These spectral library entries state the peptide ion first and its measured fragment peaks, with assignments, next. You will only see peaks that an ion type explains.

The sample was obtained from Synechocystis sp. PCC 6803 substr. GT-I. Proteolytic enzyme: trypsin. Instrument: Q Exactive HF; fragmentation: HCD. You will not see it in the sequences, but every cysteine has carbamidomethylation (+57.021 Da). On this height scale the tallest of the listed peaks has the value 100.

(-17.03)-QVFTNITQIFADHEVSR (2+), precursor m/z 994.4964
```
    175.12	5% = y1
    216.10	8% = internal TN
    230.11	5% = internal TQ
    262.15	11% = y2
    329.18	2% = internal TNI
    330.18	3% = a3
    343.20	2% = internal ITQ
    345.16	7% = internal FTN-18
    358.18	19% = b3
    361.22	9% = y3
    363.17	11% = internal FTN
    441.21	28% = b4-18
    459.22	18% = b4
    490.26	10% = y4
    555.26	25% = b5-18
    573.27	26% = b5
    627.32	45% = y5
    651.82	12% = y11^2+
    686.35	58% = b6
    708.37	8% = y12^2+
    742.35	17% = y6
    765.39	6% = y13^2+
    769.39	12% = b7-18
    770.37	9% = b7-17
    787.40	14% = b7
    813.39	35% = y7
    815.91	9% = y14^2+
    889.45	5% = y15^2+
    898.44	3% = b8-17
    942.44	6% = y8-18
    943.43	3% = y8-17
    960.45	82% = y8
    985.49	8% = parent-18^2+
    985.99	22% = parent-17^2+
    1011.51	3% = b9-17
    1028.54	8% = b9
    1055.53	3% = y9-18
    1073.54	42% = y9
    1201.60	34% = y10
    1284.64	6% = y11-18
    1285.63	6% = y11-17
    1302.64	100% = y11
    1415.73	17% = y12
    1529.77	10% = y13
    1627.76	5% = b14
    1726.84	5% = b15
```
Estimated probability: 99%

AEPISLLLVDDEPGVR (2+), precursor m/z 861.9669
```
    173.09	10% = a2
    175.12	7% = y1
    183.15	48% = internal PI-28
    201.09	13% = b2
    201.12	3% = internal IS
    211.14	26% = internal PI
    227.18	2% = internal LL
    254.15	1% = internal PGV
    280.17	15% = internal PIS-18
    296.20	3% = internal ISL-18
    298.14	18% = b3
    298.18	27% = internal PIS
    314.21	7% = internal ISL
    383.19	2% = internal EPGV
    411.26	16% = internal PISL
    427.29	4% = internal ISLL
    428.26	39% = y4
    480.25	8% = b5-18
    498.26	6% = b5
    524.34	22% = internal PISLL
    539.29	3% = y5-18
    557.30	30% = y5
    593.33	14% = b6-18
    611.34	12% = b6
    637.43	13% = internal PISLLL
    672.33	20% = y6
    706.42	3% = b7-18
    724.42	15% = b7
    761.93	13% = y14^2+
    787.36	48% = y7
    837.51	5% = b8
    886.43	82% = y8
    999.51	100% = y9
    1112.59	79% = y10
    1225.68	29% = y11
    1294.70	3% = y12-18
    1312.71	68% = y12
    1425.79	9% = y13
    1522.85	13% = y14
```
Estimated probability: 99%

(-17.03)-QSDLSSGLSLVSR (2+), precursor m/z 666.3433
```
    143.12	8% = internal GL-28
    171.11	8% = internal GL
    175.12	20% = y1
    262.15	41% = y2
    296.09	6% = b3-18
    298.14	4% = internal SDL-18
    314.10	17% = b3
    316.15	4% = internal SDL
    361.22	26% = y3
    399.19	39% = a4
    427.18	31% = b4
    474.30	16% = y4
    496.20	21% = b5-18
    514.21	39% = b5
    561.34	59% = y5
    640.26	17% = b7-18
    674.42	18% = y6
    731.44	62% = y7
    800.46	5% = y8-18
    818.47	100% = y8
    887.49	8% = y9-18
    905.50	96% = y9
```
Estimated probability: 99%

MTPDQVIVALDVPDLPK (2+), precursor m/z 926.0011
```
    129.10	5% = y1-18
    147.11	5% = y1
    185.09	4% = internal PD-28
    205.10	14% = a2
    213.09	24% = internal PD
    213.16	4% = internal VI
    226.16	6% = y2-18
    228.13	5% = internal QV
    233.10	14% = b2
    244.09	4% = internal DQ
    244.17	49% = y2
    326.17	10% = internal PDL
    341.15	100% = internal PDQ
    357.25	17% = y3
    399.22	9% = internal VALD
    425.24	5% = internal LDVP
    440.21	78% = internal PDQV
    442.19	6% = internal TPDQ
    553.30	45% = internal PDQVI
    555.22	6% = b5-18
    569.33	96% = y5
    573.23	6% = b5
    652.37	22% = internal PDQVIV
    654.29	16% = b6-18
    668.40	44% = y6
    672.30	19% = b6
    767.37	7% = b7-18
    783.42	37% = y7
    809.96	8% = y15^2+
    884.45	4% = b8
    896.51	38% = y8
    967.55	87% = y9
    1066.61	96% = y10
    1179.70	98% = y11
    1278.77	28% = y12
    1406.83	7% = y13
    1521.86	6% = y14
    1618.90	12% = y15
```
Estimated probability: 99%

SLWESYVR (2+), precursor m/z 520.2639
```
    72.08	11% = Imm-V
    84.05	5% = Imm-E-18
    86.10	90% = Imm-L/I
    136.08	16% = Imm-Y
    159.09	58% = Imm-W
    173.13	100% = a2
    175.12	22% = y1
    201.12	19% = b2
    316.13	4% = internal WE
    387.21	3% = b3
    411.69	23% = y6-17^2+
    437.25	3% = y3
    524.28	36% = y4
    635.32	5% = y5-18
    653.33	45% = y5
    839.40	39% = y6
```
Estimated probability: 99%

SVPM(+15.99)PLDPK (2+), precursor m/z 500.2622
```
    70.07	13% = Imm-P
    72.08	7% = Imm-V
    84.08	6% = Imm-K-17
    86.10	10% = Imm-L/I
    101.11	2% = Imm-K
    129.10	11% = y1-18
    130.09	2% = y1-17
    147.11	8% = y1
    159.11	56% = a2
    187.11	13% = b2
    226.16	10% = y2-18
    244.17	100% = y2
    245.10	53% = internal PM(+15.99)
    326.17	8% = internal PLD
    407.21	10% = y7^2+
    473.21	3% = internal M(+15.99)PLD
    569.33	17% = y5
    570.26	62% = internal PM(+15.99)PLD
    716.36	2% = y6
    749.42	7% = y7-64
    813.42	13% = y7
```
Estimated probability: 99%